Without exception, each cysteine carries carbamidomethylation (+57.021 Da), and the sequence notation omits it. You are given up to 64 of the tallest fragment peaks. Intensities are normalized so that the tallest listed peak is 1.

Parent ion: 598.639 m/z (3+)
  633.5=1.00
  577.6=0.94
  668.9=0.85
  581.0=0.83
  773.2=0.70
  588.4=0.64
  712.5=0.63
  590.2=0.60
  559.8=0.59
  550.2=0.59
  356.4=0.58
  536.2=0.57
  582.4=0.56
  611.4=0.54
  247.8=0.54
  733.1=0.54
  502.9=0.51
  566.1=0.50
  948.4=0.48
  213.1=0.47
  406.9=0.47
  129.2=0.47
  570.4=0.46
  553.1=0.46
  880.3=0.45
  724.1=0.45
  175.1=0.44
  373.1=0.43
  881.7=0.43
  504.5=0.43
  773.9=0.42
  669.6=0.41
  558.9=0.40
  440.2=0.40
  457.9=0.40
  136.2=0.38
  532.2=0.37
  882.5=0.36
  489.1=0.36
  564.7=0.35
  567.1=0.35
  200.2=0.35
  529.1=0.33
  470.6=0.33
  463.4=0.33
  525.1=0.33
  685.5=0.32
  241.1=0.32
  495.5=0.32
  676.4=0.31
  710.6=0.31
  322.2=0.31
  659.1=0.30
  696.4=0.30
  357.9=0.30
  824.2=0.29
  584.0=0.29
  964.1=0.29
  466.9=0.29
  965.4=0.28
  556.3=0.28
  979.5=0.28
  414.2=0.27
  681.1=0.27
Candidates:
1. EEAQAFLGTTEDKKAR	99%
Modified residues: none | Calculated monoisotopic mass: 1792.8955 Da | Backbone bonds with an ion: 7 of 15 | Neutral mass: 1792.895 Da | Order not fixed by the main ion series: E1-A3, L7-G8, E11-A15
What each peak is: 633.5 y11^2+, 668.9 y12^2+, 559.8 y10^2+, 733.1 y13^2+, 948.4 y8, 175.1 y1, 529.1 b5, 525.1 b10^2+, 676.4 b6, 824.2 y15-H2O^2+

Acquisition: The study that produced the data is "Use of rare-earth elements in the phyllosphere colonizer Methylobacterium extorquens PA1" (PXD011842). This one is from Methylorubrum extorquens PA1. Sample conditions: strain: PA1; material: bacterial cells. Digestion: trypsin. Instrument used: Orbitrap Fusion. Fragmentation used: HCD. Expect fragment mass errors of up to 0.5 m/z.